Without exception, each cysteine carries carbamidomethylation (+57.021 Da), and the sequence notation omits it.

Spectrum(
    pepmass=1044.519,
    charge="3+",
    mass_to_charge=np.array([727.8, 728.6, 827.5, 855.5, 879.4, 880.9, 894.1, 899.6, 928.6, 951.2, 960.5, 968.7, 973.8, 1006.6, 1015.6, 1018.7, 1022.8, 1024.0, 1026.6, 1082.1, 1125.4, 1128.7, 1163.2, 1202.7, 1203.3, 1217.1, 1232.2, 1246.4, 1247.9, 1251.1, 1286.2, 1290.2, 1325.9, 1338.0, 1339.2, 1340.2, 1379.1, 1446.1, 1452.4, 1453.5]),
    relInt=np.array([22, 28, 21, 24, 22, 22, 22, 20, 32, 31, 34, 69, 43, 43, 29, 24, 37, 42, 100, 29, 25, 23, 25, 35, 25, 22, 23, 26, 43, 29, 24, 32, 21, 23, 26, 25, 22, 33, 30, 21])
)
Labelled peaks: y8 = 827.5 | y10 = 1026.6 | y26(2+) = 1452.4 | b22(2+) = 1202.7 | b24(2+) = 1339.2 | b27(2+) = 1446.1
Call: AGVIETTFK[+8.0142]EETETDLFGEQAVLCGGVSK[+8.0142] [85%]
Molecular formula: C123[13C]12H215N29[15N]4O49S
Calculated mass: 3130.5351 Da
Intensity explained: 20%
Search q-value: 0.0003
Protein: Ketol-acid reductoisomerase (NADP(+)) (ilvC, A6QIQ2)
Location: 176-204
Measured neutral mass: 3130.535 Da
Stretches of unproven order: A1-V3, I4-E19, Q20-A21, L23-C24, G25-V27, S28-K29

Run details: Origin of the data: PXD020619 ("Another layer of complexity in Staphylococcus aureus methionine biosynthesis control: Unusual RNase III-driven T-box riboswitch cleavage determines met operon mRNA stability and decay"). The sample originates from Staphylococcus aureus subsp. aureus str. Newman. Recorded for this sample: strain: Newman; material: cells; medium: chemically defined medium without methionine; treatment: methionine addition after methionine deprivation; dose: 10 mM methionine. Digested with trypsin. Fragment masses are of low resolution, good to about 0.5 m/z.